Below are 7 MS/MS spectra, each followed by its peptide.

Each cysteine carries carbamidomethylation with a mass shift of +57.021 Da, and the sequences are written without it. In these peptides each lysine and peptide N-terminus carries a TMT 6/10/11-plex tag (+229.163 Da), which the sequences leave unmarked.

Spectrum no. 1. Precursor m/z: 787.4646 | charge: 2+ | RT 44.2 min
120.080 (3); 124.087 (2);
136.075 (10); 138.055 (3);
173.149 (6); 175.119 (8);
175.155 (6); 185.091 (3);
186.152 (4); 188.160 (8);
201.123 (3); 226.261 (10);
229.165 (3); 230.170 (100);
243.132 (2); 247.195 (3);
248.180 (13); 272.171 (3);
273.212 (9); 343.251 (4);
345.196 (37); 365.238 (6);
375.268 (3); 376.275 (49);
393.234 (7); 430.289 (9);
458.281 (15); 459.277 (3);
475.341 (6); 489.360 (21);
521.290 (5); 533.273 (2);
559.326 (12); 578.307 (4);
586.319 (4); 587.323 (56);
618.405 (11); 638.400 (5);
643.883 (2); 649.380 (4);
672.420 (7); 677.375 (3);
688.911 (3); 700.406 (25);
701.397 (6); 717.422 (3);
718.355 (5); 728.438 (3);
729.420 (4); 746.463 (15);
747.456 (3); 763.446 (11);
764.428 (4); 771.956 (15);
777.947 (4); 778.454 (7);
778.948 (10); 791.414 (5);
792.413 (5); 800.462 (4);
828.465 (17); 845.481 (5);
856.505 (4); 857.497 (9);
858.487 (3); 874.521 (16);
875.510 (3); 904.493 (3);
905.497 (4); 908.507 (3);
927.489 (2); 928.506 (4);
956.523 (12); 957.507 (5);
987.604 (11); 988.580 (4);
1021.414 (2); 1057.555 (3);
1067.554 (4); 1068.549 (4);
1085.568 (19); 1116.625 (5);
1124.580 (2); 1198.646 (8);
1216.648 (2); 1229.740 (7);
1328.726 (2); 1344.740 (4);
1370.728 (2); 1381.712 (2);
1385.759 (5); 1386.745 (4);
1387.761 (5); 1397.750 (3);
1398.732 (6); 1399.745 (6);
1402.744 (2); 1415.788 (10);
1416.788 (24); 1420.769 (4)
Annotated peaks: {"y1 +K": 376.275, "y2 +L": 489.360, "y3 +E": 618.405, "y4 +Q": 746.463, "y5 +Q": 874.521, "y6 +I": 987.604, "y8 +LE": 1229.740, "b1 +D": 345.196, "b2 +L": 458.281, "b3 +E": 587.323, "b4 +I": 700.406, "b5 +Q": 828.465, "b6 +Q": 956.523, "b7 +E": 1085.568, "b8 +L": 1198.646, "y5-H2O": 856.505, "y5-NH3": 857.497, "b7-H2O": 1067.554, "b7-NH3": 1068.549, "a2": 430.289, "a3": 559.326, "precursor-H2O²⁺": 778.454, "precursor-NH3²⁺": 778.948, "internal LE": 243.132, "cleaved tag": 230.170}
Proposed peptides:
#1 DLEIQQELK (confident, 99%)
Monoisotopic mass: 1572.9129 Da
Intensity explained: 57%

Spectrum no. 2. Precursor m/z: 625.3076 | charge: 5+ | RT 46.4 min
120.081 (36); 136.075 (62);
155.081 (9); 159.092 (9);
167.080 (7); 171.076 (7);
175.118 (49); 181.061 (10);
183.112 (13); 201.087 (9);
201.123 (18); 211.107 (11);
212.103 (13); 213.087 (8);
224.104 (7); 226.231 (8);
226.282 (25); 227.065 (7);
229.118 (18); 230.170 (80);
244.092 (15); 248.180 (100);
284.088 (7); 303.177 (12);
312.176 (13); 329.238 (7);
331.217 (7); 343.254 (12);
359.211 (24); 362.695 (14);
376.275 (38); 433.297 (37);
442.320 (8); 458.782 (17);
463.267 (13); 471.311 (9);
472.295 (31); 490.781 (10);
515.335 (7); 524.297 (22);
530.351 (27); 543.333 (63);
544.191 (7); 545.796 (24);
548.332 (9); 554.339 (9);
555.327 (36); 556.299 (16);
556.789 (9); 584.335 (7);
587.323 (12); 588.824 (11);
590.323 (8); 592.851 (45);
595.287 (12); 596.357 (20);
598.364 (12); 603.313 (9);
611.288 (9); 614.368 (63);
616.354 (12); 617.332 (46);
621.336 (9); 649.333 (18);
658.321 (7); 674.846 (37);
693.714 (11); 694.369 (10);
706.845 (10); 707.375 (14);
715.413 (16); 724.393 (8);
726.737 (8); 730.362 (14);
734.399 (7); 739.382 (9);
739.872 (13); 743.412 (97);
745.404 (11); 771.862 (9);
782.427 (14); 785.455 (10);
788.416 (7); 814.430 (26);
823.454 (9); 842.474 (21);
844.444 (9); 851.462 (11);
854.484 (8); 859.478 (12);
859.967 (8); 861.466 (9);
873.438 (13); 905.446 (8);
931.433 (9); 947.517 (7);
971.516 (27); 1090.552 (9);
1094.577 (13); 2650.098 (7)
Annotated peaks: {"y1 +K": 376.275, "y2 +G": 433.297, "y3 +P": 530.351, "y6²⁺ +FM(+15.99)R": 490.781, "y7²⁺ +M": 556.299, "y9²⁺ +GE": 649.333, "y10²⁺ +D": 706.845, "b1 +E": 359.211, "b2 +L": 472.295, "b3 +A": 543.333, "b4 +A": 614.368, "b5 +E": 743.412, "b6 +V": 842.474, "b7 +E": 971.516, "y6-CH4SO²⁺": 458.782, "y7-NH3": 1094.577, "y7-CH4SO²⁺": 524.297, "y9-CH4SO²⁺": 617.332, "y10-CH4SO²⁺": 674.846, "b4-H2O": 596.357, "a1": 331.217, "a3": 515.335, "a5": 715.413, "imm(F)": 120.081, "cleaved tag": 230.170}
Proposed peptides:
#1 ELAAEVEVQDGPNEDGEMFM(+15.99)RPGK (fairly confident, 90%)
#2 ELAAEVEVQDGPNEDGEM(+15.99)FMRPGK (doubtful, 5%)
Monoisotopic mass: 3121.5102 Da
Intensity explained: 43%

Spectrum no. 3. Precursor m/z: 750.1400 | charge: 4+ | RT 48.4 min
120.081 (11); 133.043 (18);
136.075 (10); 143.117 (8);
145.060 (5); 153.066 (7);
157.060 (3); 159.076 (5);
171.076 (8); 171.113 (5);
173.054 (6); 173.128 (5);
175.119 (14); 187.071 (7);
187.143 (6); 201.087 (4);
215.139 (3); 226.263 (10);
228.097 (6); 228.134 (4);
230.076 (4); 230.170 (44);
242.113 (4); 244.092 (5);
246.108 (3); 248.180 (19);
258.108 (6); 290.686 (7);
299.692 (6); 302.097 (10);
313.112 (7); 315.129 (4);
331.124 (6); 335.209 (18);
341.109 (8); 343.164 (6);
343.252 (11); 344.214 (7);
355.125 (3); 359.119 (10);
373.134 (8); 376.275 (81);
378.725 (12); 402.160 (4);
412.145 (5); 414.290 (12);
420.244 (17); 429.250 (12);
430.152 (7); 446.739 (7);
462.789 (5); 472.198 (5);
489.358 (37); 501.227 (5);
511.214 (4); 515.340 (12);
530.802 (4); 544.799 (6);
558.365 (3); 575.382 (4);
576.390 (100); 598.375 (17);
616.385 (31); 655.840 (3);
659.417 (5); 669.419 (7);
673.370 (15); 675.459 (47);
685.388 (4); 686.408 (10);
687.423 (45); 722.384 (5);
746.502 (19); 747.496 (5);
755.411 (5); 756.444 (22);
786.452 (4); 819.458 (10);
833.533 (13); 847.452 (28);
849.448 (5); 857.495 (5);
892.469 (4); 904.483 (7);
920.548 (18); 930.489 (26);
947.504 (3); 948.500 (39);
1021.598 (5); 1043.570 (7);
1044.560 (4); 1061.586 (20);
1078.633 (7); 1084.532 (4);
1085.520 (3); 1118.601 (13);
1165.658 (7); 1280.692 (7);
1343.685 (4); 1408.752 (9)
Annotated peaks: {"y1 +K": 376.275, "y2 +L": 489.358, "y3 +S": 576.390, "y4 +V": 675.459, "y5 +A": 746.502, "y6 +S": 833.533, "y8 +TS": 1021.598, "y9 +G": 1078.633, "y10 +S": 1165.658, "y11 +D": 1280.692, "y13 +GA": 1408.752, "b1 +L": 343.252, "b2 +A": 414.290, "b3 +T": 515.340, "b4 +T": 616.385, "b5 +A": 687.423, "b6 +C": 847.452, "b7 +T": 948.500, "b8 +L": 1061.586, "b9 +G": 1118.601, "b4-H2O": 598.375, "b5-H2O": 669.419, "b7-H2O": 930.489, "b8-H2O": 1043.570, "a6": 819.458, "internal LG-CO": 143.117, "internal SG": 145.060, "internal GT": 159.076, "internal LG": 171.113, "internal GD": 173.054, "internal GE": 187.071, "internal TL-CO": 187.143, "internal EA": 201.087, "internal TL": 215.139, "internal SGT-H2O": 228.097, "internal AVG": 228.134, "internal GDG": 230.076, "internal GAD": 244.092, "internal SGT": 246.108, "internal GEA": 258.108, "internal DGE": 302.097, "internal GADS": 331.124, "internal GDGE": 359.119, "internal DGEA": 373.134, "imm(C(cam))": 133.043, "cleaved tag": 230.170}
Proposed peptides:
#1 LATTACTLGDGEAVGADSGTSSAVSLK (confident, 99%)
Monoisotopic mass: 2996.5378 Da
Intensity explained: 67%

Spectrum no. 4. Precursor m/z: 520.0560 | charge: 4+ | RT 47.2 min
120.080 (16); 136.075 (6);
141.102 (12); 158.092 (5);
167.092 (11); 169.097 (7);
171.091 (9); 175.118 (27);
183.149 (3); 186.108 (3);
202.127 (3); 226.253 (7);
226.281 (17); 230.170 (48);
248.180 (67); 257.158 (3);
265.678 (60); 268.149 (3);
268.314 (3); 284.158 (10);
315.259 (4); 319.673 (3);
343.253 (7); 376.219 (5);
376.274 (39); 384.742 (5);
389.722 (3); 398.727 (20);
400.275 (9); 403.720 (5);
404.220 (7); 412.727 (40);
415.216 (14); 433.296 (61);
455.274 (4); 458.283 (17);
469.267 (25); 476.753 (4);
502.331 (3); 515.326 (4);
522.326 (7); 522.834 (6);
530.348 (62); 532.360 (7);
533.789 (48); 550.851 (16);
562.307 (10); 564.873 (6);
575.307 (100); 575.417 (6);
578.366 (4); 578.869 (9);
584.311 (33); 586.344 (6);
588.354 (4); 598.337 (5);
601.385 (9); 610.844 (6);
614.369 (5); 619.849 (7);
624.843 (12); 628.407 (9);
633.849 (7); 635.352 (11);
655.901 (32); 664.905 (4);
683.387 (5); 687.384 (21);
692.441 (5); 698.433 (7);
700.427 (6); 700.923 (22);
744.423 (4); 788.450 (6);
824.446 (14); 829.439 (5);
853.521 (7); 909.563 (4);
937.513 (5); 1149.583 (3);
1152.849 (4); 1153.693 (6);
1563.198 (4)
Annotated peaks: {"y1 +K": 376.274, "y2 +G": 433.296, "y3 +P": 530.348, "y3²⁺": 265.678, "y4 +A": 601.385, "y5 +P": 698.433, "b1 +L": 343.253, "b2 +D": 458.283, "b3 +Q": 586.344, "b4 +T": 687.384, "b5 +H": 824.446, "b5²⁺": 412.727, "b6²⁺ +L": 469.267, "b7²⁺ +E": 533.789, "b8²⁺ +T": 584.311, "b9²⁺ +V": 633.849, "b5-H2O²⁺": 403.720, "b8-H2O²⁺": 575.307, "b9-H2O²⁺": 624.843, "a1": 315.259, "internal PA-CO": 141.102, "internal PA": 169.097, "cleaved tag": 230.170}
Proposed peptides:
#1 LDQTHLETVIPAPGK (confident, 99%)
Monoisotopic mass: 2076.1985 Da
Intensity explained: 55%

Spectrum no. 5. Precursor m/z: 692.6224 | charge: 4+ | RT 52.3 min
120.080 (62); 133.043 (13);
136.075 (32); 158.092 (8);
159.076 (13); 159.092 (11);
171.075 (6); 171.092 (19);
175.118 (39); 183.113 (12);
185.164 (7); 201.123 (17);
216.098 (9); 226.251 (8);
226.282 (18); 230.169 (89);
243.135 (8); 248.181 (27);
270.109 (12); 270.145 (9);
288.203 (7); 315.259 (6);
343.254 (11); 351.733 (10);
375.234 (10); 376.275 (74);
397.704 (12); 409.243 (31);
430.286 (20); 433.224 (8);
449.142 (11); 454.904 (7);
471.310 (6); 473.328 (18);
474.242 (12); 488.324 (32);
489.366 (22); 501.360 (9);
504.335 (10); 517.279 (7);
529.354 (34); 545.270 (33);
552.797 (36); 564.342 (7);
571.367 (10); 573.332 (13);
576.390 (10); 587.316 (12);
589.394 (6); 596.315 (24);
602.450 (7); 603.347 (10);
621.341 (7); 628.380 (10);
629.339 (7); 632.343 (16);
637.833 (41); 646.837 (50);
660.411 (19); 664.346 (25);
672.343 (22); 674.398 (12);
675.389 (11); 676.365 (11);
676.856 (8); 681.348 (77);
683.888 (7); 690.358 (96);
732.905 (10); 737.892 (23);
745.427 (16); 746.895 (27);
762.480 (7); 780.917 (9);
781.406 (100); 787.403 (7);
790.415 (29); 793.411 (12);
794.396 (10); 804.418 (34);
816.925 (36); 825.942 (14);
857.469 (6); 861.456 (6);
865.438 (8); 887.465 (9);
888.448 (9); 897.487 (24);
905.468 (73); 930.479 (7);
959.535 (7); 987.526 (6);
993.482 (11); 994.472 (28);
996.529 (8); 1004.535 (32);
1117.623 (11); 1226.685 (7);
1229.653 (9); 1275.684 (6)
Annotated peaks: {"y1 +R": 175.118, "y2 +L": 288.203, "y3 +S": 375.234, "y4 +L": 488.324, "y5 +D": 603.347, "y7 +NS": 804.418, "y8 +T": 905.468, "y9 +V": 1004.535, "y10 +L": 1117.623, "y12 +SA": 1275.684, "b2²⁺ +KD": 351.733, "b3²⁺ +D": 409.243, "b6²⁺ +ASE": 552.797, "b7²⁺ +S": 596.315, "b8²⁺ +T": 646.837, "b9²⁺ +S": 690.358, "b10²⁺ +L": 746.895, "b11²⁺ +S": 790.415, "b12²⁺ +A": 825.942, "y1-NH3": 158.092, "y7-NH3": 787.403, "y8-H2O": 887.465, "y8-NH3": 888.448, "y12-H2O²⁺": 629.339, "b7-H2O²⁺": 587.316, "b8-H2O²⁺": 637.833, "b9-H2O²⁺": 681.348, "b10-H2O²⁺": 737.892, "b11-H2O²⁺": 781.406, "b12-H2O²⁺": 816.925, "internal AS": 159.076, "internal SL-H2O": 183.113, "internal SL": 201.123, "internal TN": 216.098, "cleaved tag": 230.169}
Proposed peptides:
#1 KDDASESTSLSALVTNSDLSLR (confident, 99%)
Monoisotopic mass: 2766.4653 Da
Intensity explained: 53%

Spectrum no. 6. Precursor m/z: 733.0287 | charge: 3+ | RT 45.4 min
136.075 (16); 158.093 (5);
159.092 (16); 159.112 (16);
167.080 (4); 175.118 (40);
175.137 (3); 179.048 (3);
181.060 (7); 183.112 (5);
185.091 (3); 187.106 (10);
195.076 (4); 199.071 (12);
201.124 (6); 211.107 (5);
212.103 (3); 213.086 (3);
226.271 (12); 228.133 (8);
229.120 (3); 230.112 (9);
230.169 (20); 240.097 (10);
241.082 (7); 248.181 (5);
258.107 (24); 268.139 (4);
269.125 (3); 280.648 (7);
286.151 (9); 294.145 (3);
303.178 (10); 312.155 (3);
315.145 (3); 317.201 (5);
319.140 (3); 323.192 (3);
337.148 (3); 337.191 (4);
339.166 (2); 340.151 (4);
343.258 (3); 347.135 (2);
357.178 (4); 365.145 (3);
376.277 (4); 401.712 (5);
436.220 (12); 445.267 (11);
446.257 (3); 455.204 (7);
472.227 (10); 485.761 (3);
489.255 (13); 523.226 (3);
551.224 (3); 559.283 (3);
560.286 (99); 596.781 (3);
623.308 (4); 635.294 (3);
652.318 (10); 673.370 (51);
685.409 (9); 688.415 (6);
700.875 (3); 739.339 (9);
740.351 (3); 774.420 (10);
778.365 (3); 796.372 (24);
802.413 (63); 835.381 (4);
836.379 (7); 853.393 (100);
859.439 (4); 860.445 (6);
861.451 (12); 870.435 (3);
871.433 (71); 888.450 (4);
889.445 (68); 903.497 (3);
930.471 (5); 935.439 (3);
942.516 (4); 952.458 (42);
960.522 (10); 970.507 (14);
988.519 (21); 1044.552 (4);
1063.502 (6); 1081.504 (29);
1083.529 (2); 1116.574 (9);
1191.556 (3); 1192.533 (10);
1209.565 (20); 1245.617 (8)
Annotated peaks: {"y1 +R": 175.118, "y2 +Q": 303.178, "y3 +W": 489.255, "y4 +Y": 652.318, "y6 +GS": 796.372, "y7 +G": 853.393, "y8 +V": 952.458, "y9 +E": 1081.504, "y10 +Q": 1209.565, "b1 +S": 317.201, "b3 +QD": 560.286, "b4 +L": 673.370, "b5 +E": 802.413, "b6 +S": 889.445, "b7 +V": 988.519, "b8 +Q": 1116.574, "b9 +E": 1245.617, "y1-NH3": 158.093, "y2-NH3": 286.151, "y3-NH3": 472.227, "y4-NH3": 635.294, "y6-H2O": 778.365, "y7-H2O": 835.381, "y8-NH3": 935.439, "y9-H2O": 1063.502, "y10-H2O": 1191.556, "y10-NH3": 1192.533, "b6-H2O": 871.433, "b7-H2O": 970.507, "a5": 774.420, "a6": 861.451, "a7": 960.522, "internal SV-CO": 159.112, "internal SV": 187.106, "internal DL-CO": 201.124, "internal VQ": 228.133, "internal DL": 229.120, "internal QE-CO": 230.112, "internal QE-H2O": 240.097, "internal QE": 258.107, "internal WQ": 315.145, "internal QDL": 357.178, "internal GGSY": 365.145, "imm(Y)": 136.075, "imm(W)": 159.092, "cleaved tag": 230.169}
Proposed peptides:
#1 SQDLESVQEVGGSYWQR (confident, 99%)
Monoisotopic mass: 2196.0650 Da
Intensity explained: 79%

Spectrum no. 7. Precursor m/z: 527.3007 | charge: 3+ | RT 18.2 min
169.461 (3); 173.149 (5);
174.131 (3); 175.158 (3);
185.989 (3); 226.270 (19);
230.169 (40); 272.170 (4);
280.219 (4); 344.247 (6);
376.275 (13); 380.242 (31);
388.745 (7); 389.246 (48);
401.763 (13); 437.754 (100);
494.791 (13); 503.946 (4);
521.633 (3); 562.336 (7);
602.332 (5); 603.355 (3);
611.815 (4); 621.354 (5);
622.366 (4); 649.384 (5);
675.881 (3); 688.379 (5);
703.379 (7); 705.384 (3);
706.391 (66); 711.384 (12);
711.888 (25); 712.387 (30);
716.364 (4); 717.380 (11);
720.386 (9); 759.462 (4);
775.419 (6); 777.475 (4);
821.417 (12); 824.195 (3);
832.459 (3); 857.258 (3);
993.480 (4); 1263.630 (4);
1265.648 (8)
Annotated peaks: {"y1 +K": 376.275, "y3 +GE": 562.336, "y5 +GS": 706.391, "y6 +D": 821.417, "y8 +GD": 993.480, "b3 +KGD": 759.462, "b3²⁺": 380.242, "b4²⁺ +D": 437.754, "y5-H2O": 688.379, "precursor-NH3³⁺": 521.633, "cleaved tag": 230.169}
Proposed peptides:
#1 KGDDGSGEK (confident, 99%)
Monoisotopic mass: 1578.8822 Da
Intensity explained: 49%

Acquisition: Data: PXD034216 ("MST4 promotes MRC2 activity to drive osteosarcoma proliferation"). Taxon: Homo sapiens. Sample details: strain: SaOS-2; material: osteosarcoma cells; tmt mix: MST4 overexpression and empty vector control, three replicates each. Proteolytic enzyme: trypsin. How were the spectra acquired? On Orbitrap Fusion, using HCD.